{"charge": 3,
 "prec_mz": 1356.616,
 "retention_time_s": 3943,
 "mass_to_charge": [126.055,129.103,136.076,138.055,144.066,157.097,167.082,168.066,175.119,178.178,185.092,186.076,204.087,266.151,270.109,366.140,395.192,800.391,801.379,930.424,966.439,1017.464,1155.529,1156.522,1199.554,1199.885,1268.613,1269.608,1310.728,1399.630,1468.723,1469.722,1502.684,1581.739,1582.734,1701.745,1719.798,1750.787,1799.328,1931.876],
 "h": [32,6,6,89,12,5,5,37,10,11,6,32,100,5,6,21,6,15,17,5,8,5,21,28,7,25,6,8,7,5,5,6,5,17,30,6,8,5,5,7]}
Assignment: ASQPSPPAQEAGYSTLAQ[+0.9840]SYTPDHPSELPEEPSSPQ[+0.9840]ER (prob. 0.65) or ASQPSPPAQ[+0.9840]EAGYSTLAQSYTPDHPSELPEEPSSPQ[+0.9840]ER (prob. 0.05)
Fragment matches for the first candidate:
| m/z | ion |
|---|---|
| 175.119 | y1 |
| 801.379 | y7 |
| 930.424 | y8 |
| 1156.522 | y10 |
| 1269.608 | y11 |
| 1582.734 | y14 |
| 1719.798 | y15 |
| 1931.876 | y17 |
| 966.439 | y17(2+) |
| 1502.684 | y27(2+) |
| 1750.787 | y32(2+) |
| 1799.328 | y33(2+) |
| 270.109 | b3-17 |
| 266.151 | internal PPA |
| 136.076 | imm(Y) |

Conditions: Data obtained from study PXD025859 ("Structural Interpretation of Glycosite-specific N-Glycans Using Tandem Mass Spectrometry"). Experimental condition: organism: Mus musculus; material: brain; treatment: sialidase. The proteins were cleaved with trypsin. The measurements used Orbitrap Fusion Lumos as the mass spectrometer and HCD for fragmentation.